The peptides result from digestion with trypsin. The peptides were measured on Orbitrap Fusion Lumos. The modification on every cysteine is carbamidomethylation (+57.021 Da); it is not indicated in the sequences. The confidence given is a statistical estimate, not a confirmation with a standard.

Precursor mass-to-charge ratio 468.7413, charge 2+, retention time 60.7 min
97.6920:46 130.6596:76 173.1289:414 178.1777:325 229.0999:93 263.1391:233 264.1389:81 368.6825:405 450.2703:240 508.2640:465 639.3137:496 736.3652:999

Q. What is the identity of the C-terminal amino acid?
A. Arginine, R.

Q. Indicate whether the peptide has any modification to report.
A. None.

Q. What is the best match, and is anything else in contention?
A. SLPMFWR - 95%

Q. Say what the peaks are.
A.
mz,ion
736.3652,y5
639.3137,y4
508.2640,y3
173.1289,a2
368.6825,y5²⁺
229.0999,PM internal

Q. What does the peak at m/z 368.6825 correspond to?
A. You are looking at y5²⁺ at m/z 368.6825, which corresponds to the last 5 residues (PMFWR), charge 2+.

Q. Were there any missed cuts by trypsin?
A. The peptide contains none.